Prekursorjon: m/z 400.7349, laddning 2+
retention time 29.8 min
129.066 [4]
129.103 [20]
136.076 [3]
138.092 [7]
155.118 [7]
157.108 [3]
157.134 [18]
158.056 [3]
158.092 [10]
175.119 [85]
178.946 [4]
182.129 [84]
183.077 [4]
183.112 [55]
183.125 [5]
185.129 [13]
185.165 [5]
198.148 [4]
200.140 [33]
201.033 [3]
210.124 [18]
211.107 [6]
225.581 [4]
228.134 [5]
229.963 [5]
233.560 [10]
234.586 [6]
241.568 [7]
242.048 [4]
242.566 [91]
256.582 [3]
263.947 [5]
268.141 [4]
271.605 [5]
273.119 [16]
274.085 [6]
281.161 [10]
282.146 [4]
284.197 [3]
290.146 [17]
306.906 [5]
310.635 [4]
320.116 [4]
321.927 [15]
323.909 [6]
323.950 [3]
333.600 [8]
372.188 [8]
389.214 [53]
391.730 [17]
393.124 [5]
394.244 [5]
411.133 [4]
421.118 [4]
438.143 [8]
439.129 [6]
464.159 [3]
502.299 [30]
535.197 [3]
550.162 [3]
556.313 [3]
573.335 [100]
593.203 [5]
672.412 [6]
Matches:
- QVALVDR, 0.99
Calculated mass: 799.4552 Da
Mass error: +0.1 ppm
Intensity explained: 50%
Protein match: Zn-dependent peptidase (GCM10007049_28900, A0A918UUJ1)
Protein positions: 243-249
Precursor neutral mass: 799.455 Da
Stretches of unproven order: Q1-V2
Fragment matches:
129.066 [4] (n/a)
129.103 [20] (n/a)
136.076 [3] (n/a)
138.092 [7] (n/a)
155.118 [7] (n/a)
157.108 [3] (y1-H2O)
157.134 [18] (int(AL-CO))
158.056 [3] (n/a)
158.092 [10] (y1-NH3)
175.119 [85] (y1)
178.946 [4] (n/a)
182.129 [84] (n/a)
183.077 [4] (n/a)
183.112 [55] (n/a)
183.125 [5] (n/a)
185.129 [13] (int(AL))
185.165 [5] (n/a)
198.148 [4] (n/a)
200.140 [33] (a2)
201.033 [3] (n/a)
210.124 [18] (b2-H2O)
211.107 [6] (b2-NH3)
225.581 [4] (n/a)
228.134 [5] (b2)
229.963 [5] (n/a)
233.560 [10] (n/a)
234.586 [6] (n/a)
241.568 [7] (n/a)
242.048 [4] (n/a)
242.566 [91] (n/a)
256.582 [3] (n/a)
263.947 [5] (n/a)
268.141 [4] (n/a)
271.605 [5] (n/a)
273.119 [16] (y2-NH3)
274.085 [6] (n/a)
281.161 [10] (b3-H2O)
282.146 [4] (b3-NH3)
284.197 [3] (int(VAL))
290.146 [17] (y2)
306.906 [5] (n/a)
310.635 [4] (n/a)
320.116 [4] (n/a)
321.927 [15] (n/a)
323.909 [6] (n/a)
323.950 [3] (n/a)
333.600 [8] (n/a)
372.188 [8] (y3-NH3)
389.214 [53] (y3)
391.730 [17] (p-H2O^2)
393.124 [5] (n/a)
394.244 [5] (b4-H2O)
411.133 [4] (n/a)
421.118 [4] (n/a)
438.143 [8] (n/a)
439.129 [6] (n/a)
464.159 [3] (n/a)
502.299 [30] (y4)
535.197 [3] (n/a)
550.162 [3] (n/a)
556.313 [3] (y5-NH3)
573.335 [100] (y5)
593.203 [5] (n/a)
672.412 [6] (n/a)

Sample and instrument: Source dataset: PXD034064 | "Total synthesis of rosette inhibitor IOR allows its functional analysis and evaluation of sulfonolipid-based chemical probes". Proteins were digested with trypsin.